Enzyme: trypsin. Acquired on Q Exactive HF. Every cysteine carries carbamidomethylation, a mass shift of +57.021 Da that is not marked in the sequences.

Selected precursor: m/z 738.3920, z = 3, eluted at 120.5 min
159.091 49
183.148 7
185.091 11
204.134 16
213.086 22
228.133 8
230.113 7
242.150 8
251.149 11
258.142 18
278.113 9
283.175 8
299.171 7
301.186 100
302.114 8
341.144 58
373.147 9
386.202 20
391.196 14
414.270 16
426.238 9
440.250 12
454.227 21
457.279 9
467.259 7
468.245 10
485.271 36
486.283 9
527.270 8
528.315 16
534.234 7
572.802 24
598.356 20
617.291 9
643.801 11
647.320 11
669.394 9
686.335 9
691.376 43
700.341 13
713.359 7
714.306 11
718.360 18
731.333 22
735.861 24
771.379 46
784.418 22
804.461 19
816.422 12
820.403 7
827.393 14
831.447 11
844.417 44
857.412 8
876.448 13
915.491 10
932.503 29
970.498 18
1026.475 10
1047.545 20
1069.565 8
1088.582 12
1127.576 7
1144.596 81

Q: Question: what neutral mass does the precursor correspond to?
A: 2212.154 Da. Working: subtract the proton mass 1.00728 from the m/z, then multiply by 3.

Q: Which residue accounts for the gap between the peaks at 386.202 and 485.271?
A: A residue mass of 99.068, that of valine (V), matches the observed gap of 99.069.

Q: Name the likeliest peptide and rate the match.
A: SGIQVIADWVPDQIYNLPGK
Posterior probability: 99%

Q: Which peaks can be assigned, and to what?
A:
y3	301.19
y10	1144.60
PDQ internal	341.14
immonium W	159.09
y6	691.38
b5	485.27
y10++	572.80
b8	784.42
PDQIYN internal	731.33
PD internal	213.09
PDQI internal	454.23
b4	386.20
y9	1047.55
b6	598.36
y7	804.46
b3	258.14
b9	970.50
y2	204.13
y5	528.32
y4	414.27
IYN internal	391.20
PD-CO internal	185.09
y8-NH3	915.49
b5-NH3	468.25
b7	669.39
PDQIY internal	617.29
a5	457.28
YN internal	278.11
QV internal	228.13
DW internal	302.11
IQ internal	242.15
y3-H2O	283.18
b10	1069.57
GIQ internal	299.17
b5-H2O	467.26
y10-NH3	1127.58
Probably co-isolated: HLEFFNTHPYIAAPILGVTLALEEEK, charge 4, m/z 738.89; its peaks: b2 251.15, y5 647.32, y6 718.36, y7 831.45, b8 1026.48, y10 1088.58